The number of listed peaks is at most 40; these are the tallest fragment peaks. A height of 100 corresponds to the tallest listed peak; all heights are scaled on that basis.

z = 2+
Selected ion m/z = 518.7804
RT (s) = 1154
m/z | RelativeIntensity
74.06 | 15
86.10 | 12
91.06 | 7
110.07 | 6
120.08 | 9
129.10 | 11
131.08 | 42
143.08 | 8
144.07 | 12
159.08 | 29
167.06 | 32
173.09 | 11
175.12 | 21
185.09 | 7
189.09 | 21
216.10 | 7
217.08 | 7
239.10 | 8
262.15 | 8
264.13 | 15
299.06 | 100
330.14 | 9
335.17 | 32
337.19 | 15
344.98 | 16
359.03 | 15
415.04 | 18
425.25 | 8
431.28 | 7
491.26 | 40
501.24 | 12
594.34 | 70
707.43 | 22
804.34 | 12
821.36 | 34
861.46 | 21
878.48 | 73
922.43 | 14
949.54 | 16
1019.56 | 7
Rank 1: SAGNIYQKR
P(correct): 99%
Calculated monoisotopic mass: 1035.5461 Da
Precursor error: +0.1 ppm
Share of listed intensity explained: 39%
Cleavages seen: 6 of 8
Taxon: Homo sapiens
Precursor neutral mass: 1035.546 Da
Order taken from the database: Y6-K8
Assignments:
  878.48 y7
  594.34 y4
  131.08 a2
  159.08 b2
  707.43 y5
  175.12 y1
  861.46 y7-NH3
  949.54 y8
  86.10 immonium L/I
  330.14 b4
  216.10 b3

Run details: Sample source (organism): Homo sapiens. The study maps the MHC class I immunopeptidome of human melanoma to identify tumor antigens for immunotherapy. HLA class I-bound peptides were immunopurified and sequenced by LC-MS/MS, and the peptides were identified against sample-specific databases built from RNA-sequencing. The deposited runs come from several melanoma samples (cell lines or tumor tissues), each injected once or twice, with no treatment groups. Undigested sample; no protease applied. The instrument in this experiment was orbitrap.